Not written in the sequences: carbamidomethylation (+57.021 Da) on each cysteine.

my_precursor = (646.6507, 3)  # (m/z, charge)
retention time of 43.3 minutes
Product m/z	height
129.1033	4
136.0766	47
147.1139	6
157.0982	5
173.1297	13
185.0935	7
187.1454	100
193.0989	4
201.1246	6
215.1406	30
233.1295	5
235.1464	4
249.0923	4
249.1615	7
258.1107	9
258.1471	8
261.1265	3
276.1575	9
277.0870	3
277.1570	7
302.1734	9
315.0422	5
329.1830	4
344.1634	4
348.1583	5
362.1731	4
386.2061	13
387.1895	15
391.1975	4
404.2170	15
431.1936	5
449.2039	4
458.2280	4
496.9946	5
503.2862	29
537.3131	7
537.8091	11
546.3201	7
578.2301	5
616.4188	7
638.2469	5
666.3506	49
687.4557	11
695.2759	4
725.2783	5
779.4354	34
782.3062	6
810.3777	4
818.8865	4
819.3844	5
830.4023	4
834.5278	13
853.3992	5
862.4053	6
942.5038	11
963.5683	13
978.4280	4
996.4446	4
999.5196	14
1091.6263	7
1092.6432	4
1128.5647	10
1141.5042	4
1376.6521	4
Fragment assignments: 147.11 (y1), 276.16 (y2), 404.22 (y3), 503.29 (y4), 666.35 (y5), 779.44 (y6), 942.50 (y7), 999.52 (y8), 1128.56 (y9), 1376.65 (y11), 818.89 (y13^2), 862.41 (y14^2), 215.14 (b2), 302.17 (b3), 810.38 (b7), 996.44 (b9), 129.10 (y1-H2O), 258.15 (y2-H2O), 386.21 (y3-H2O), 387.19 (y3-NH3), 830.40 (y14-CH4SO^2), 853.40 (y14-H2O^2), 978.43 (b9-H2O), 1141.50 (b10-H2O), 187.15 (a2), 157.10 (internal SP-CO), 173.13 (internal IS-CO), 185.09 (internal SP), 201.12 (internal IS), 233.13 (internal PY-CO), 249.09 (internal TM[Oxidation]), 249.16 (internal YL-CO), 258.11 (internal QE), 261.13 (internal PY), 277.09 (internal M[Oxidation]E), 277.16 (internal YL), 344.16 (internal PYT-H2O), 348.16 (internal SPY), 362.17 (internal PYT), 391.20 (internal YVQ), 449.20 (internal SPYT), 695.28 (internal PYTM[Oxidation]EG), 136.08 (imm. Y), 819.38 (y13^2 iso1)
Suggested sequence: TISPYTM[Oxidation]EGYLYVQEK
Certainty: 0.99
Modifications: oxidation on M7 | Monoisotopic mass: 1936.9128 Da | Mass error: +9.0 ppm | Bond coverage: 12 of 15 | Species: Homo sapiens | Precursor neutral mass: 1936.930 Da | Residues whose order the peaks leave open: T1-I2, P4-Y5, T6-M7

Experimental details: The specimen is from Homo sapiens. The sample was digested using trypsin. The technique used to fragment the peptides was HCD.